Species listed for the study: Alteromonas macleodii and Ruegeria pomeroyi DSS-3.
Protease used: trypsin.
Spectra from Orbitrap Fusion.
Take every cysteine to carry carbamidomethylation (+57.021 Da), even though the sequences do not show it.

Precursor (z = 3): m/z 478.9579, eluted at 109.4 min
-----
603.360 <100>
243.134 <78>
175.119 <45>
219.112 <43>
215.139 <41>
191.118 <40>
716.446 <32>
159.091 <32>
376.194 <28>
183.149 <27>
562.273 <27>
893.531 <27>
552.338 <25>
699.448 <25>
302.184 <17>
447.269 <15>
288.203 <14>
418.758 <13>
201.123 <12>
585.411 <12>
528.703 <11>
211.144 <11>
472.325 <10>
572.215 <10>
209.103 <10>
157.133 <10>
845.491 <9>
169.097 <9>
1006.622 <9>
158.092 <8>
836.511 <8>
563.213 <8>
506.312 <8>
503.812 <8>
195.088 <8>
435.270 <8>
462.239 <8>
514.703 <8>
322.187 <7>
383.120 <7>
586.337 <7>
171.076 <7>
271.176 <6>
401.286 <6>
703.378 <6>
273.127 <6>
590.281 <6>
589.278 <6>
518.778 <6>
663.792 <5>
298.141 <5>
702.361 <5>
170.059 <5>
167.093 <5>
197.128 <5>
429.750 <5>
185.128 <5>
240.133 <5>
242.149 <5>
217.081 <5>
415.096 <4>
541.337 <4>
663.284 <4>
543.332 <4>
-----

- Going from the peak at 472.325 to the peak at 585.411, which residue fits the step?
  The residue mass of leucine or isoleucine (L/I) is 113.084, which matches the gap of 113.086.

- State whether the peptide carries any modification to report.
  Negative.

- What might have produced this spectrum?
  {"FALPLGHNLAILR": 0.99}

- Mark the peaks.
  158.092 is y1-NH3, 175.119 is y1, 191.118 is a2, 219.112 is b2, 271.176 is y2-NH3, 288.203 is y2, 401.286 is y3, 418.758 is y7++, 447.269 is y8++, 472.325 is y4, 503.812 is y9++, 552.338 is y10++, 585.411 is y5, 699.448 is y6, 836.511 is y7, 893.531 is y8, 1006.622 is y9
Likely co-fragmented peptide: IEIPAFLR (2+, m/z 479.79): 243.134 is b2, 435.270 is y3, 506.312 is y4, 603.360 is y5, 716.446 is y6, 845.491 is y7